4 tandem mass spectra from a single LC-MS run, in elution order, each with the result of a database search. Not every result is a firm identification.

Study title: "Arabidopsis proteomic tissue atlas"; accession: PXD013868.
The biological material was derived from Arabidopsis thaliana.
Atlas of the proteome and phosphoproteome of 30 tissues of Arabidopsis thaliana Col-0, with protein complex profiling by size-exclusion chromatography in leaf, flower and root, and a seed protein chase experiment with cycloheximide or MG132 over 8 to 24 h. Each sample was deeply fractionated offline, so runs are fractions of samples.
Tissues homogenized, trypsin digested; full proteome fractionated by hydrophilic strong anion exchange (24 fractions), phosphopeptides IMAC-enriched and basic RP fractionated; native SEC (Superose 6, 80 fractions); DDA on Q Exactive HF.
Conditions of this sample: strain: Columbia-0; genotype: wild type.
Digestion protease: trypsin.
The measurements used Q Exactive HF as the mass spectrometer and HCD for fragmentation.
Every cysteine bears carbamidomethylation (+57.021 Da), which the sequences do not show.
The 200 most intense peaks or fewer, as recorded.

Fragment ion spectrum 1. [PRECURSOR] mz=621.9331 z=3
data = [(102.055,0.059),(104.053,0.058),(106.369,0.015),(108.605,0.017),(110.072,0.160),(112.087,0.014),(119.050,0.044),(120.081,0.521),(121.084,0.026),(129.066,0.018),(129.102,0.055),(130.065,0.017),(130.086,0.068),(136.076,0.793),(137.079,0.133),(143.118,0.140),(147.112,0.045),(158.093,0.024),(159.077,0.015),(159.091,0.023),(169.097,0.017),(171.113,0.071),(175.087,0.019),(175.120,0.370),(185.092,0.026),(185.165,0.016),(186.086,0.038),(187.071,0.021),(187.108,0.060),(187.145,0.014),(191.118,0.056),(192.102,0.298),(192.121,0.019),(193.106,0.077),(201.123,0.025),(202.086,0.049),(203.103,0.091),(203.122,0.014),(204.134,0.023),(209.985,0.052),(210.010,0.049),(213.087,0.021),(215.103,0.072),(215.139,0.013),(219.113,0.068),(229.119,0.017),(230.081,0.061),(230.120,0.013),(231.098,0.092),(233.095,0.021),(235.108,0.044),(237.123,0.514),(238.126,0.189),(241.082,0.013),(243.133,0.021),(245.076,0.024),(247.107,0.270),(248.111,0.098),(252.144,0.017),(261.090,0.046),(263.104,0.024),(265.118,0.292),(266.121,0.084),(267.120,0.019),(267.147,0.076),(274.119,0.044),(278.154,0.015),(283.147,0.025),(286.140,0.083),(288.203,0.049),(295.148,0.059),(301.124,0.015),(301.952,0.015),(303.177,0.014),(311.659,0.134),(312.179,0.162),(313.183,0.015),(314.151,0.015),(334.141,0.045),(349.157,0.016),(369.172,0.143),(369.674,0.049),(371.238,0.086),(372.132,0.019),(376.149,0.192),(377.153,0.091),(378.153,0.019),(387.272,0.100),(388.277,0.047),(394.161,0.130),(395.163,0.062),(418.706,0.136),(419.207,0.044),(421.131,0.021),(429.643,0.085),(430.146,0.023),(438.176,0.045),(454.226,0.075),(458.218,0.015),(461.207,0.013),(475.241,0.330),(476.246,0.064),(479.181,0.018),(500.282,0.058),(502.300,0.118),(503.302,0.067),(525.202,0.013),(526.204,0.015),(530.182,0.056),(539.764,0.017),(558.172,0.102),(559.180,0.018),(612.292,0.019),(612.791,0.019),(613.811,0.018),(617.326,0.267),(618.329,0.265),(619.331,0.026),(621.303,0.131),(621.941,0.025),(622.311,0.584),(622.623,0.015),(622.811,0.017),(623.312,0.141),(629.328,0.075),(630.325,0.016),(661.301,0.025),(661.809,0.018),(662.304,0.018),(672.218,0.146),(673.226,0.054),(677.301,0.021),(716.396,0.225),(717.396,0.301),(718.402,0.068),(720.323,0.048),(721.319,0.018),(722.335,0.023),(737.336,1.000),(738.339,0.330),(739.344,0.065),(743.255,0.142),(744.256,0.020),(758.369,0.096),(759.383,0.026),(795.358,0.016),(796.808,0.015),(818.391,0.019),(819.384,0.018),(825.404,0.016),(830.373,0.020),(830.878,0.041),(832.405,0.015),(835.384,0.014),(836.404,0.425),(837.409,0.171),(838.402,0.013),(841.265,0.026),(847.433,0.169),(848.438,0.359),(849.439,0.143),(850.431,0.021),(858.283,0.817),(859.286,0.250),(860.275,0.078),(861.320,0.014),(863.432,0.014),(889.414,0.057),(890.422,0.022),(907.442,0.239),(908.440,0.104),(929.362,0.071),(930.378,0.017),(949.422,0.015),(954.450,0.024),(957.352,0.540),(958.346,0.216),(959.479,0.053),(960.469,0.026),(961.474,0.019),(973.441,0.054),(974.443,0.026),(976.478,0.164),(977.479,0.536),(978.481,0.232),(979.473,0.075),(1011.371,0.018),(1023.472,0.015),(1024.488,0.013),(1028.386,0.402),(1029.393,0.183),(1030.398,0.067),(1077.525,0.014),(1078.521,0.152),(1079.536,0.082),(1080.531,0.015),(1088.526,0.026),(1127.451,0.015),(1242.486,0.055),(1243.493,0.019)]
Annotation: immonium H at 110.07; immonium R-NH3 at 112.09; immonium F at 120.08; immonium F isotope at 121.08; immonium Y at 136.08; immonium Y isotope at 137.08; internal VA-CO at 143.12; y1-NH3 at 158.09; internal AD-CO at 159.08; internal VA at 171.11; y1 at 175.12; internal NA at 186.09; internal AD at 187.07; internal DV-CO at 187.11; internal DV at 215.10; internal DF-CO at 235.11; internal DF at 263.10; internal ADV at 286.14; y2-NH3 at 295.15; y4²⁺ at 311.66; y2 at 312.18; y2 isotope at 313.18; y5²⁺ at 369.17; y5²⁺ isotope at 369.67; b6²⁺ at 372.13; y6²⁺ at 418.71; y6²⁺ isotope at 419.21; b7-NH3²⁺ at 421.13; b7²⁺ at 429.64; b7²⁺ isotope at 430.15; internal HNAD at 438.18; y7²⁺ at 454.23; y3-NH3 at 458.22; y3 at 475.24; y3 isotope at 476.25; b8²⁺ at 479.18; a4 at 530.18; b4 at 558.17; b4 isotope at 559.18; b5 at 672.22; b5 isotope at 673.23; y12²⁺ at 722.34; y5 at 737.34; y5 isotope at 738.34; y5 2nd isotope at 739.34; b6 at 743.26; b6 isotope at 744.26; y13-NH3²⁺ at 795.36; y6-H2O at 818.39; y6-NH3 at 819.38; y6 at 836.40; y6 isotope at 837.41; b7-NH3 at 841.27; b7 at 858.28; b7 isotope at 859.29; y7 at 907.44; y7 isotope at 908.44; a8 at 929.36; b8 at 957.35; b9-NH3 at 1011.37; b9 at 1028.39; b9 isotope at 1029.39; b9 2nd isotope at 1030.40; b10 at 1127.45; b11 at 1242.49; b11 isotope at 1243.49
Possible identities:
- CN(-17.03)YHNADVAVDFYHR, medium, 70%
Measured neutral mass: 1862.777 Da

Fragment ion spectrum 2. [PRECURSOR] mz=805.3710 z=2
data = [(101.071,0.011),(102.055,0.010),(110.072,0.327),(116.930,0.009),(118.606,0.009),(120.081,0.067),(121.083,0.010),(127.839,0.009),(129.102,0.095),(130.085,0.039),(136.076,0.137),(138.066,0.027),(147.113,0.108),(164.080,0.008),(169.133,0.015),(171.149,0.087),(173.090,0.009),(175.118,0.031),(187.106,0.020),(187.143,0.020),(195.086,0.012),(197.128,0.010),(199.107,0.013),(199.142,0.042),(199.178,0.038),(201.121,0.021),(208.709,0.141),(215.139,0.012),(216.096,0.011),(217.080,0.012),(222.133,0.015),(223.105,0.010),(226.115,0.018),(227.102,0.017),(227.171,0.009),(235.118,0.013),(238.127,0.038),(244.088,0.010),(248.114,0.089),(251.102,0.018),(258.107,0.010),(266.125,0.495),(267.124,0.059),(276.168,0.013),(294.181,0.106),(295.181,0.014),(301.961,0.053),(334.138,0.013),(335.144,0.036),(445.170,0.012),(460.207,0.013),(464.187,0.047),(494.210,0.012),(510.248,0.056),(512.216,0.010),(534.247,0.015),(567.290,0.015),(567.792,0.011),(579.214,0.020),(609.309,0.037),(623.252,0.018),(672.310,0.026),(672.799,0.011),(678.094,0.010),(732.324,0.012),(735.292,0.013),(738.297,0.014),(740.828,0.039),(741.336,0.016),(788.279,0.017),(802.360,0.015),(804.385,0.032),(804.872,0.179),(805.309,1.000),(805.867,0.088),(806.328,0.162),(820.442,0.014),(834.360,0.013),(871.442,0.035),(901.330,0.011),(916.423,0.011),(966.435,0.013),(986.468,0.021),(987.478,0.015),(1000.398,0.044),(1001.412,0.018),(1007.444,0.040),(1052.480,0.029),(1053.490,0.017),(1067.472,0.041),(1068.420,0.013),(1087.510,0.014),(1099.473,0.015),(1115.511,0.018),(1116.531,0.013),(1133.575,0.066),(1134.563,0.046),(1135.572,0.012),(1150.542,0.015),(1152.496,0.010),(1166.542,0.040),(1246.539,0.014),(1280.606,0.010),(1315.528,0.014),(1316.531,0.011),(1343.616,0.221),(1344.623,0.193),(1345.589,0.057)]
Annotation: a2 at 101.07; immonium E at 102.06; immonium H at 110.07; immonium F at 120.08; immonium F isotope at 121.08; y1-NH3 at 130.09; immonium Y at 136.08; y1 at 147.11; internal VS at 187.11; internal GH at 195.09; internal VV at 199.14; internal SE at 217.08; internal HP at 235.12; a3 at 238.13; b3-H2O at 248.11; b3 at 266.13; y2-H2O at 276.17; y2 at 294.18; b5 at 494.21; y4 at 510.25; y5 at 609.31; b6 at 623.25; y11²⁺ at 672.31; y12-NH3²⁺ at 732.32; internal PMEDYV at 735.29; b7 at 738.30; y12²⁺ at 740.83; y12²⁺ isotope at 741.34; y7 at 871.44; b8 at 901.33; y8 at 986.47; y8 isotope at 987.48; b9 at 1000.40; b10 at 1099.47; y9 at 1115.51; y10 at 1246.54; b12 at 1315.53; b12 isotope at 1316.53; y11 at 1343.62; y11 isotope at 1344.62
Possible identities:
- AGHPMEDYVVSEFK via the M+1 peak, high, 99%
Elemental formula: C72H105N17O23S; Calculated monoisotopic mass: 1607.7290 Da; Explained intensity: 44%; Measured neutral mass: 1608.727 Da (M+1 peak)

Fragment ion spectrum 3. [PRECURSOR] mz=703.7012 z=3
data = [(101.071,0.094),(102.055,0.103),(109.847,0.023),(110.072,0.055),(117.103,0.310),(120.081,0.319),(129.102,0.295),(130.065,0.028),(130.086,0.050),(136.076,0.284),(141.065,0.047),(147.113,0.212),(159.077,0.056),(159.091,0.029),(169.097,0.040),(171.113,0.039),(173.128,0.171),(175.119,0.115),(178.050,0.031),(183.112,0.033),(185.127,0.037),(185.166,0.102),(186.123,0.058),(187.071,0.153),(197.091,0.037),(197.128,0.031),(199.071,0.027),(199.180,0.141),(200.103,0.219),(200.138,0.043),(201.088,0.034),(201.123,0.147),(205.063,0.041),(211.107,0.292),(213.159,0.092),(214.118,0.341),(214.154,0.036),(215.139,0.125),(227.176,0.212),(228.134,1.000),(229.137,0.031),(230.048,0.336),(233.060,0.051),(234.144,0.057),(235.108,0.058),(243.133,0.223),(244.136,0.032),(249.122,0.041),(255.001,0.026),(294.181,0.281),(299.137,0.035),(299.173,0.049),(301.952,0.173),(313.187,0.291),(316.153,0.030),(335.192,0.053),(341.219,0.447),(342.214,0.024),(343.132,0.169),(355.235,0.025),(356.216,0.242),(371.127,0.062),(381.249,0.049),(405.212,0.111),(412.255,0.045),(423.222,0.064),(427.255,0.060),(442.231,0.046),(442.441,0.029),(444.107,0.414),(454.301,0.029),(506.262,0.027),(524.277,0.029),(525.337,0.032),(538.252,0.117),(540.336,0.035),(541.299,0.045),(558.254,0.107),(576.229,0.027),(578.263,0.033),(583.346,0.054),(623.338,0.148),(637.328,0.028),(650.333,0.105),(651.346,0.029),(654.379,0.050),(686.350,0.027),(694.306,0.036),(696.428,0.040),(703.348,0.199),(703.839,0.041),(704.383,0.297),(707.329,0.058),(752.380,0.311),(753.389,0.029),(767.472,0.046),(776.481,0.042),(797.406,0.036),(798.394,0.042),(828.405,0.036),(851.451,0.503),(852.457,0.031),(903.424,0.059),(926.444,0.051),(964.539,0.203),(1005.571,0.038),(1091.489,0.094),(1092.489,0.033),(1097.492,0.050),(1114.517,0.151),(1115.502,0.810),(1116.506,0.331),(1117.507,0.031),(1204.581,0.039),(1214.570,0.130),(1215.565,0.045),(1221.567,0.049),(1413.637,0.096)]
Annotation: immonium Q at 101.07; immonium E at 102.06; immonium H at 110.07; immonium F at 120.08; y1-H2O at 129.10; y1-NH3 at 130.09; y1 at 147.11; a2 at 200.14; b2-NH3 at 211.11; b2 at 228.13; b2 isotope at 229.14; y2 at 294.18; internal AQV at 299.17; internal IAQ at 313.19; b3 at 341.22; internal QLL at 355.24; internal LLE at 356.22; y3-H2O at 405.21; internal IAQV at 412.26; y3 at 423.22; internal LEIA at 427.26; internal EIAQ at 442.23; b4 at 454.30; y4 at 538.25; y9²⁺ at 558.25; b5 at 583.35; y5 at 637.33; b6 at 696.43; y12²⁺ at 707.33; b7 at 767.47; y14²⁺ at 828.41; y7 at 903.42; y9-H2O at 1097.49; y9 at 1115.50; y9 isotope at 1116.51; y9 2nd isotope at 1117.51; y10 at 1214.57; y10 isotope at 1215.57
Possible identities:
- VQLLEIAQVPDEHVN(+0.98)EFK, high, 99%
Elemental formula: C95H149N23O31; Calculated monoisotopic mass: 2108.0790 Da; Explained intensity: 44%; Measured neutral mass: 2108.082 Da

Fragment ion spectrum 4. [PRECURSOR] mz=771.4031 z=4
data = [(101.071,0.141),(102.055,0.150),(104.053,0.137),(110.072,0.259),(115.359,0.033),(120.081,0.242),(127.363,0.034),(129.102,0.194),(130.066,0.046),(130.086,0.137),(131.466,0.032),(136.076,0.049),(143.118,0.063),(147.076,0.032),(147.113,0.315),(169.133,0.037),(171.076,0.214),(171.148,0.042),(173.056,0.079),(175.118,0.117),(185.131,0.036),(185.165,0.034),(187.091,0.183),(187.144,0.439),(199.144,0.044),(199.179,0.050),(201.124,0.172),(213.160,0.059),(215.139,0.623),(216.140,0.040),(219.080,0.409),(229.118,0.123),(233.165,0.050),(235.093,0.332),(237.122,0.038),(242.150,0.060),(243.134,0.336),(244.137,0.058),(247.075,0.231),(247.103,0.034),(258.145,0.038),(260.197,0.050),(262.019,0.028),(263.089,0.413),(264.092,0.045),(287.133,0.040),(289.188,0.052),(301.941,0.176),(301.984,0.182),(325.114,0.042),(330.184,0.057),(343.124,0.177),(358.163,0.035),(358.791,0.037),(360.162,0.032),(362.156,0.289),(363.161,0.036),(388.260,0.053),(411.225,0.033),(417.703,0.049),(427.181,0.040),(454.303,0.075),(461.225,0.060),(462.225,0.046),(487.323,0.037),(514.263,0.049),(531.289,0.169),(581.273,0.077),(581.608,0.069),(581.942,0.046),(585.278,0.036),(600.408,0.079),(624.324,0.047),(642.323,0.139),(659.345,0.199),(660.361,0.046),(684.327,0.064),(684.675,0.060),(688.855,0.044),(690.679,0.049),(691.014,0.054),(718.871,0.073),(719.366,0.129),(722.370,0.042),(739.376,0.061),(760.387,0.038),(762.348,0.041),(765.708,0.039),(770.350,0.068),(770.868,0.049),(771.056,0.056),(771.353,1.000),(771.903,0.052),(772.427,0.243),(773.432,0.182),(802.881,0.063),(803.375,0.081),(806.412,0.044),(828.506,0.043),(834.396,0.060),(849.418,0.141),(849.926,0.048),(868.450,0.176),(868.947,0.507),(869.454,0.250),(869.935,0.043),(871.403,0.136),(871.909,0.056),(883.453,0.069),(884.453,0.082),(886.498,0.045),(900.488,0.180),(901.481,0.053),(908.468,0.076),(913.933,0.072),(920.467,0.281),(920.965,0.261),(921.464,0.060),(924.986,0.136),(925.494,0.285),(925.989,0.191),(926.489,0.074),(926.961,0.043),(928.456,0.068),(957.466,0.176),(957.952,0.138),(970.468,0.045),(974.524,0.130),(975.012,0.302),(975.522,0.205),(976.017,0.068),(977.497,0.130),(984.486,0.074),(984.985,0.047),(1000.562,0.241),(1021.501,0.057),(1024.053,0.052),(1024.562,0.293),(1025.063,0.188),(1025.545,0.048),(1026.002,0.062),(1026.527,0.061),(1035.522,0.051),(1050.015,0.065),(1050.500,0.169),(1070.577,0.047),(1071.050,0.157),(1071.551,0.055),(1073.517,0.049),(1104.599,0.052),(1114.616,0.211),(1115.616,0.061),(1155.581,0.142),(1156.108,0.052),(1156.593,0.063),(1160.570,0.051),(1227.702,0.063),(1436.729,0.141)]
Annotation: immonium Q at 101.07; immonium E at 102.06; immonium M at 104.05; immonium H at 110.07; y1-H2O at 129.10; y1-NH3 at 130.09; y1 at 147.11; a2 at 219.08; b2 at 247.08; y2-NH3 at 258.15; y5²⁺ at 330.18; internal DLE at 358.16; b3 at 360.16; b7²⁺ at 417.70; y4-NH3 at 514.26; y4 at 531.29; b15³⁺ at 581.27; b15³⁺ isotope at 581.61; b15³⁺ 2nd isotope at 581.94; y5-NH3 at 642.32; y5 at 659.35; b14²⁺ at 802.88; b14²⁺ isotope at 803.38; b7 at 834.40; b15²⁺ at 871.40; b15²⁺ isotope at 871.91; y7-NH3 at 883.45; y7-NH3 isotope at 884.45; y7 at 900.49; b17²⁺ at 984.49; b17²⁺ isotope at 984.99; b18-H2O²⁺ at 1026.00; y9 at 1114.62; y9 isotope at 1115.62; b20²⁺ at 1155.58; y10 at 1227.70
Possible identities:
- DMLSHLHIGDQDLEHLITLQLQQQQK via the M+1 peak, fairly high, 90%
Elemental formula: C133H217N39O43S; Calculated monoisotopic mass: 3080.5713 Da; Explained intensity: 23%; Measured neutral mass: 3081.583 Da (M+1 peak)